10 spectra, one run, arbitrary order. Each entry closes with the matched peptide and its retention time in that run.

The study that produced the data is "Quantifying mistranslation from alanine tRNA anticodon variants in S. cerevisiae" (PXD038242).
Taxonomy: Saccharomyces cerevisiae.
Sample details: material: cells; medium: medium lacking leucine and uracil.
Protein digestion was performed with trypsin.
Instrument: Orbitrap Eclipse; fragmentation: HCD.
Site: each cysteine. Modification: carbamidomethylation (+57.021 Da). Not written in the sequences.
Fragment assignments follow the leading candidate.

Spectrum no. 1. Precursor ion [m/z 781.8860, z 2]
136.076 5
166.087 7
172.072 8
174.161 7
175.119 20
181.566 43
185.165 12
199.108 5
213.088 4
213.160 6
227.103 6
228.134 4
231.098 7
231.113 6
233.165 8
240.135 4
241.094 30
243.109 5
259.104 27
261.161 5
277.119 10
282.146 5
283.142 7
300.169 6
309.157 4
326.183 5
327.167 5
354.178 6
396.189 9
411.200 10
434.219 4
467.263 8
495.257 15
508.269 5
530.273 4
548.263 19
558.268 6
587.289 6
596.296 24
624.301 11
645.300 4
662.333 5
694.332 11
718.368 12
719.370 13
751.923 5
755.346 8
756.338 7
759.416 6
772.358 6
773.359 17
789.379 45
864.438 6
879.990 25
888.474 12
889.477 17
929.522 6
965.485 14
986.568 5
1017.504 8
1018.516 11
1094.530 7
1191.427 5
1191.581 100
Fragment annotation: y1 175.119, y3 508.269, y5 694.332, y6 864.438, y7 965.485, y8 1094.530, y9 1191.581, y9^2 596.296, b2 172.072, b3 259.104, y9-H2O^2 587.289, b3-H2O 241.094, b4-H2O 354.178, a3 231.113
Candidates:
1) GNSLPETK[+42.0106]GEFWR: 0.99
tR = 58.1 min

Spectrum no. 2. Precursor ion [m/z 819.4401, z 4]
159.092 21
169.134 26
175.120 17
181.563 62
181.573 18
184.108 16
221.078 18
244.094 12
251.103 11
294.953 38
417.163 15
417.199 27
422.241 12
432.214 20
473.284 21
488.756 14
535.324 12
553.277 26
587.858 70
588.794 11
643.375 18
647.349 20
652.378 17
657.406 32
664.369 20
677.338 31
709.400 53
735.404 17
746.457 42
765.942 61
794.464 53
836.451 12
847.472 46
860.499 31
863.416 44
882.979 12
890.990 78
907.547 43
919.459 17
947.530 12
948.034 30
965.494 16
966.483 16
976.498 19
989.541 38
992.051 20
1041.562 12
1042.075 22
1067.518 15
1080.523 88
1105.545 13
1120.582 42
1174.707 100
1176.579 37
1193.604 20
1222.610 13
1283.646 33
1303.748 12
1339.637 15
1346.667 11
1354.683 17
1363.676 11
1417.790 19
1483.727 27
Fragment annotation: y1 175.120, y3 473.284, y5 657.406, y6 794.464, y7 907.547, y10 1174.707, y10^2 587.858, y11 1303.748, y11^2 652.378, y12 1417.790, y12^2 709.400, y13^2 765.942, y14^2 847.472, y15^2 890.990, y16^2 947.530, y18^2 1041.562, y26^3 989.541, b4 422.241, b5 535.324, b6 664.369, b7 735.404, b8 836.451, b9 965.494, b10 1080.523, b11 1193.604, y11-H2O^2 643.375, b11-NH3 1176.579, b13-H2O 1363.676, a2 184.108, internal-NE 244.094, internal-SY 251.103, internal-ATED 417.163, internal-DLTS 417.199
Candidates:
1) NPPILEATEDLTSLSYLNEPAVLHAIK[+42.0106]QR: 0.98
Probably co-isolated: HQLPSNWIEAYMENPFTLIR (3+, m/z 820.41): b6 677.338, y6 746.457, y7 860.499, b7 863.416, b8 976.498, b9 1105.545, y9 1120.582, y10 1283.646, b11 1339.637, y11 1354.683, y12 1483.727
tR = 98.5 min

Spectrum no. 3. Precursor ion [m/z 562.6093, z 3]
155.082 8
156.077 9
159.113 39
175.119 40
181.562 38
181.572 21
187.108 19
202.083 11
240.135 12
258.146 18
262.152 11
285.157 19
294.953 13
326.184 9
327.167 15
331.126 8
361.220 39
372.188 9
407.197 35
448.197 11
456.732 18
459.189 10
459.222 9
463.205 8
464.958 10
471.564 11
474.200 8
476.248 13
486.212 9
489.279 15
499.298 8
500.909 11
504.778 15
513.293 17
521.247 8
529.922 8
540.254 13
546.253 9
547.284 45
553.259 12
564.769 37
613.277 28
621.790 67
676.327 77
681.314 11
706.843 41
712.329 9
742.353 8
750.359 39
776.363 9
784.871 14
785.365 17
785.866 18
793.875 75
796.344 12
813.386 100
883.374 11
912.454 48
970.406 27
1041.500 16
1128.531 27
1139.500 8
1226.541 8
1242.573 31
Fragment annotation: y1 175.119, y2 262.152, y3 361.220, y4 476.248, y5 547.284, y6 676.327, y7 813.386, y7^2 407.197, y8 912.454, y8^2 456.732, y9 1041.500, y10 1128.531, y10^2 564.769, y11 1242.573, y11^2 621.790, y12^2 706.843, y12^3 471.564, y13^2 750.359, y14^2 793.875, b2 187.108, y4-NH3 459.222, y11-NH3^2 613.277, y14-H2O^2 784.871, y14-NH3^2 785.365, a2 159.113, internal-NS 202.083, internal-SK[+42.0106]-H2O 240.135, internal-SK[+42.0106] 258.146, internal-K[+42.0106]N 285.157, internal-NSE 331.126, internal-SK[+42.0106]N 372.188, y14-NH3^2 iso1 785.866
Candidates:
1) VSSK[+42.0106]NSEVHEADVSR: 0.99
tR = 16.6 min

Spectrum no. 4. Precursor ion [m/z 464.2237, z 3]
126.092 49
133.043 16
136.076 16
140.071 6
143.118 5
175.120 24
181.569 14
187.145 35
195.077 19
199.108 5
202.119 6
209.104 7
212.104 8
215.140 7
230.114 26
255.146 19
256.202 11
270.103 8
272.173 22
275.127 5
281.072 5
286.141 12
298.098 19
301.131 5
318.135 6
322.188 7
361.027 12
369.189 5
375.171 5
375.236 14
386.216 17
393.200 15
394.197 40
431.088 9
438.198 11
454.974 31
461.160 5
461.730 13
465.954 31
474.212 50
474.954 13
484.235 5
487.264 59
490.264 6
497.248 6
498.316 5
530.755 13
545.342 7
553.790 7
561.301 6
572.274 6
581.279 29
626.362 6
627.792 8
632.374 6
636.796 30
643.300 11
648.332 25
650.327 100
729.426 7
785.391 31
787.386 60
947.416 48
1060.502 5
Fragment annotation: y1 175.120, y2 272.173, y3 386.216, y4 487.264, y5 650.327, y6 787.386, y6^2 394.197, y7 947.416, y7^2 474.212, y8 1060.502, y8^2 530.755, y9^2 581.279, b2 230.114, y2-NH3 255.146, y3-NH3 369.189, y9-H2O^2 572.274, y10-NH3^2 636.796, b2-H2O 212.104, a2 202.119, internal-TL-CO 187.145, internal-TL 215.140, internal-CH-CO 270.103, internal-CH 298.098, internal-HY 301.131, internal-TLC 375.171, internal-CHY 461.160, imm. C(cam) 133.043, imm. Y 136.076
Candidates:
1) TQTLCHYTNPR: 0.99
tR = 17.4 min

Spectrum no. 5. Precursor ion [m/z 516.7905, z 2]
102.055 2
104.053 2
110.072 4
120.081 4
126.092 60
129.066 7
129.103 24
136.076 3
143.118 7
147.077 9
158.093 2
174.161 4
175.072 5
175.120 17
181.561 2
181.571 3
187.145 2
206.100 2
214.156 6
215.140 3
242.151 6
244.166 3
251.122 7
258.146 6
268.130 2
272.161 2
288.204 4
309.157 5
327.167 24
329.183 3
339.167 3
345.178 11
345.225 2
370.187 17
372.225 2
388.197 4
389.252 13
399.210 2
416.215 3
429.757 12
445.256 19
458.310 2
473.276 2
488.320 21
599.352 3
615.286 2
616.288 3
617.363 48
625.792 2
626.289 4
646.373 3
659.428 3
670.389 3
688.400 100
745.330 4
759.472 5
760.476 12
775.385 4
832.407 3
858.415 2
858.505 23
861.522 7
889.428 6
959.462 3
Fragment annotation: y1 175.120, y2 288.204, y3 389.252, y4 488.320, y5 617.363, y6 688.400, y7 858.505, y7^2 429.757, y8^2 473.276, b2 175.072, b3 345.178, b4 416.215, y1-NH3 158.093, y3-NH3 372.225, y5-H2O 599.352, y6-H2O 670.389, b3-H2O 327.167, a2 147.077, internal-TI-CO 187.145, internal-K[+42.0106]A-CO 214.156, internal-TI 215.140, internal-K[+42.0106]A 242.151, internal-SK[+42.0106] 258.146, internal-SK[+42.0106]A 329.183, imm. E 102.055, imm. K(ac)-NH3 126.092, imm. K(ac) 143.118
Candidates:
1) SSK[+42.0106]AEVTIR: 0.99
tR = 26.1 min

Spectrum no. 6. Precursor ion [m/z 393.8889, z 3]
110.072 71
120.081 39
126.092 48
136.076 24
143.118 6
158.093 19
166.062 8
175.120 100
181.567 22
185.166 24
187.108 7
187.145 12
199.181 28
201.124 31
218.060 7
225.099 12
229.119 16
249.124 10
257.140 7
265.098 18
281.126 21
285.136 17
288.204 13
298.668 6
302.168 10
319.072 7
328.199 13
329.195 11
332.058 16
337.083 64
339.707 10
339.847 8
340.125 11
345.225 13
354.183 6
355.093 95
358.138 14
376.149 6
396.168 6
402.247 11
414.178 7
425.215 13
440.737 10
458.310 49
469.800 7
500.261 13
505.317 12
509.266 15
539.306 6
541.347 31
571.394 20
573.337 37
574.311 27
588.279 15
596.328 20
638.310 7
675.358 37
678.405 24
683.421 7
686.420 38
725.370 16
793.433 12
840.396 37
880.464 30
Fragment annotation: y1 175.120, y2 288.204, y3 402.247, y4 539.306, y5 596.328, y5^2 298.668, y6 725.370, y7 840.396, y1-NH3 158.093, y6-H2O^2 354.183, a2 199.181, imm. H 110.072
Candidates:
1) IIIDEGHNIR: 0.99
tR = 29.6 min

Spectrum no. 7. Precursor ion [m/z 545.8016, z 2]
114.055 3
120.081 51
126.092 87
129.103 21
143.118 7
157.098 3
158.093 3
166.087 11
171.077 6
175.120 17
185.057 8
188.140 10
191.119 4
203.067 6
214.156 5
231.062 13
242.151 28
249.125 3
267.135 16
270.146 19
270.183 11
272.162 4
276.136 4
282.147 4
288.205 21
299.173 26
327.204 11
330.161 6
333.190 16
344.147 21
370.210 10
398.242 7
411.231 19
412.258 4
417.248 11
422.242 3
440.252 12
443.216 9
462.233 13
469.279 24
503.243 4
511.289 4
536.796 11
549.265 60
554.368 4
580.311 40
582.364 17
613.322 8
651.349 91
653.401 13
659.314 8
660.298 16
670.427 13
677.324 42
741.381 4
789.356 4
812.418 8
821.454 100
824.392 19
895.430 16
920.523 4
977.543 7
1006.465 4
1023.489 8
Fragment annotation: y1 175.120, y2 288.205, y3 417.248, y4 580.311, y5 651.349, y6 821.454, y6^2 411.231, y7 920.523, y8 977.543, b1 114.055, b2 171.077, b3 270.146, b4 440.252, b5 511.289, y1-NH3 158.093, y4-NH3^2 282.147, b4-H2O 422.242, a3 242.151, a4 412.258, p-H2O^2 536.796, internal-GVK[+42.0106] 327.204, internal-GVK[+42.0106]A 398.242, imm. K(ac)-NH3 126.092, imm. K(ac) 143.118
Candidates:
1) [+42.0106]-AGVK[+42.0106]AYELR: 0.99
tR = 54.8 min

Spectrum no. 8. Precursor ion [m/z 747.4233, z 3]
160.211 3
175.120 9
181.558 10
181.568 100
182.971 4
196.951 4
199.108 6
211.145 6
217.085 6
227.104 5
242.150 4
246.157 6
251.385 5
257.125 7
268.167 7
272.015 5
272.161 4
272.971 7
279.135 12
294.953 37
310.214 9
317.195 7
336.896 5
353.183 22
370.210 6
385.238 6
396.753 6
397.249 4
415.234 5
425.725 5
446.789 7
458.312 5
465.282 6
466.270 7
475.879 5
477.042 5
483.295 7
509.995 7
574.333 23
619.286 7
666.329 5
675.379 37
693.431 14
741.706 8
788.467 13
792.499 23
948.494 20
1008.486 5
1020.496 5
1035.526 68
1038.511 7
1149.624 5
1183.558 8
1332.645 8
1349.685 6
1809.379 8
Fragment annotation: y1 175.120, y2 246.157, y3 317.195, y6 574.333, y7 675.379, y8 788.467, y9 948.494, y10 1035.526, y13 1349.685, b2 257.125, b3 370.210, b4 483.295, b6 693.431, b7 792.499, b3-NH3 353.183, b4-H2O 465.282, b4-NH3 466.270, internal-LP 211.145, internal-QL 242.150, internal-LTG 272.161, internal-PLV 310.214
Candidates:
1) QQLLPLVVSNISCLTGTVAAR: 0.99
tR = 96.5 min

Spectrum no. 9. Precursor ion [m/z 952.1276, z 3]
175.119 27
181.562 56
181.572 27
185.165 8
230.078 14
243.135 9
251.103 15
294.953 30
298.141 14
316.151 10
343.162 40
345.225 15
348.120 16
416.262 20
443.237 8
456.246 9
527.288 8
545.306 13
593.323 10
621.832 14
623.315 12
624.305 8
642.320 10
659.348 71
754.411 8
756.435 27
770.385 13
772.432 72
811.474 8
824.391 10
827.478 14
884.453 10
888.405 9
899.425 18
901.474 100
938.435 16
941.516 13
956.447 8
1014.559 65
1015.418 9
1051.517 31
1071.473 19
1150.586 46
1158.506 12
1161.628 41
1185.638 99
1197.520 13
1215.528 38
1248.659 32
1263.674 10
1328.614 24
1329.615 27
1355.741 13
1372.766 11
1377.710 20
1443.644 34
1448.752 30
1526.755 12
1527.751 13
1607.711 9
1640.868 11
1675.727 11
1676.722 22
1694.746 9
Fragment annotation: y1 175.119, y2 345.225, y3 416.262, y4 545.306, y5 659.348, y6 772.432, y7 901.474, y8 1014.559, y9 1161.628, y10 1248.659, y12 1526.755, b3 316.151, b6 623.315, b7 770.385, b8 899.425, b9 956.447, b10 1071.473, b11 1158.506, b12 1215.528, b13 1328.614, b14 1443.644, y5-NH3 642.320, y7-NH3 884.453, b3-H2O 298.141, b9-H2O 938.435, b12-H2O 1197.520, b16-H2O 1675.727, internal-LE 243.135, internal-YS 251.103, b13 iso1 1329.615, y12 iso1 1527.751, b16-H2O iso1 1676.722
Candidates:
1) DSLLGHFEGDSGIDYSFLELNEAK[+42.0106]R: 0.99
Probably co-isolated: NDLLANIVLNSTAFENR (2+, m/z 952.50): b2 230.078, b3 343.162, b4 456.246, b7 754.411, y7 824.391, y9 1051.517, y10 1150.586, y11 1263.674, y12 1377.710, y13 1448.752
tR = 87.4 min

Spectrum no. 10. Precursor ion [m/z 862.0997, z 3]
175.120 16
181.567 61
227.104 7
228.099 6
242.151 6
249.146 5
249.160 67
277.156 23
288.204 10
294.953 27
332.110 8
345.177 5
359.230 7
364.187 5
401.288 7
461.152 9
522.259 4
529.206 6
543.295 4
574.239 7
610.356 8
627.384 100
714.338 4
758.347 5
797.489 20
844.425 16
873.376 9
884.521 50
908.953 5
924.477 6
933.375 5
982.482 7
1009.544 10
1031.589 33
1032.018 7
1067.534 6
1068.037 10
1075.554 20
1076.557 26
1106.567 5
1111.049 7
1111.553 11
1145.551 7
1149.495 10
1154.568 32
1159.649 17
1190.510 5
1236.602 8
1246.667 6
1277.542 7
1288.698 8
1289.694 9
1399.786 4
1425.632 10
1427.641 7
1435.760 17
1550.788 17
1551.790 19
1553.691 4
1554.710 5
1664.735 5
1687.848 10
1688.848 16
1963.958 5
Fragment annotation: y1 175.120, y2 288.204, y3 401.288, y5 627.384, y6 797.489, y7 884.521, y8 1031.589, y9 1159.649, y10 1288.698, y11 1435.760, y12 1550.788, y13 1687.848, y13^2 844.425, y14^2 908.953, y15 1963.958, y15^2 982.482, y16^2 1032.018, y17^2 1067.534, y18^2 1111.049, y19^2 1154.568, b2 277.156, b3 364.187, b5 522.259, b12 1425.632, b13 1553.691, y5-NH3 610.356, a2 249.160, internal-PE 227.104, internal-SSAV 345.177, internal-FEHD 529.206, y17^2 iso1 1068.037, y18^2 iso1 1111.553, y10 iso1 1289.694, y12 iso1 1551.790, y13 iso1 1688.848
Candidates:
1) LYSSAVFEHDFEQFSK[+42.0106]PEILR: 0.99
tR = 81.9 min